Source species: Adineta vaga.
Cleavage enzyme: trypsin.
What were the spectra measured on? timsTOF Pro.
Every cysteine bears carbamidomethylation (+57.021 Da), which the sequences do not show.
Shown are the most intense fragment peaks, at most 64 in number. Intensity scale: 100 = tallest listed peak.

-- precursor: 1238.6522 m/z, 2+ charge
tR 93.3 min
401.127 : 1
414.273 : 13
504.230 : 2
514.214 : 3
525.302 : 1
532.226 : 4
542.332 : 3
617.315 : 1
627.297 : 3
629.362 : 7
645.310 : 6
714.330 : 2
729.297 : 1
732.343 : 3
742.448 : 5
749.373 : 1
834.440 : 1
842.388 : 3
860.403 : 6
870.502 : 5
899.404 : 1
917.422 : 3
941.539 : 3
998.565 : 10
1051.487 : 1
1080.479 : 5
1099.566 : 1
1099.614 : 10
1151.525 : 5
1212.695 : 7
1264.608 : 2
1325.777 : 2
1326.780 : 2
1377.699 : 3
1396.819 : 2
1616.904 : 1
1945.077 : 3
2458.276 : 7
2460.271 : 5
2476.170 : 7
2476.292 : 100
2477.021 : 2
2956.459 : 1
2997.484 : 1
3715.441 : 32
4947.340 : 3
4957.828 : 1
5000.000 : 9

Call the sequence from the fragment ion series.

The precursor appears at m/z 1238.6522 with charge 2+; its neutral mass is 2475.290 Da.

In the y series, reading runs from the C-terminus and begins at water plus a proton (19.018):
y? 414.273: +395.255 = a gap (residues unknown)
y? 542.332: +128.059 = Q
y? 629.362: +87.030 = S
y? 742.448: +113.086 = L/I
y? 870.502: +128.054 = Q
y? 941.539: +71.037 = A
y? 998.565: +57.026 = G
y? 1099.614: +101.049 = T
y? 1212.695: +113.081 = L/I
y? 1325.777: +113.082 = L/I
y? 1396.819: +71.042 = A
y? 1616.904: +220.085 = maybe G + Y; order not shown
y? 1945.077: +328.173 = a gap (residues unknown)
From the last y ion up to MH+: 531.22 = a gap (residues unknown)

b-ion ladder, read starting at the N-terminus, from a single proton (1.007):
b? 532.226: +531.219 = a gap (residues unknown)
b? 645.310: +113.084 = L/I
b? 732.343: +87.033 = S
b? 860.403: +128.060 = Q
b? 917.422: +57.019 = G
b? 1080.479: +163.057 = Y
b? 1151.525: +71.046 = A
b? 1264.608: +113.083 = L/I
b? 1377.699: +113.091 = L/I

Sequence with mass gaps: [531.219 Da]LSQGYALLTGAQLSQ[395.255 Da]. Each L may be isoleucine.

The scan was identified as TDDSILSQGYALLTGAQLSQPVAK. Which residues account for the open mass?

TDDSI weighs 531.218, for the gap of 531.219.
PVAK weighs 395.253, for the gap of 395.255.
Total: 2475.286 Da calculated, 2475.290 Da from the precursor.

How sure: near certain, 99%
Labelled peaks:
401.13: b_4-H2O
414.27: y_4
504.23: a_5
514.21: b_5-H2O
525.30: y_5-NH3
532.23: b_5
542.33: y_5
617.32: a_6
627.30: b_6-H2O
629.36: y_6
645.31: b_6
714.33: b_7-H2O
732.34: b_7
742.45: y_7
842.39: b_8-H2O
860.40: b_8
870.50: y_8
899.40: b_9-H2O
917.42: b_9
941.54: y_9
998.57: y_10
1080.48: b_10
1099.61: y_11
1151.53: b_11
1212.70: y_12
1264.61: b_12
1325.78: y_13
1326.78: y_13 iso1
1377.70: b_13
1396.82: y_14
1616.90: y_16
1945.08: y_19
2476.29: precursor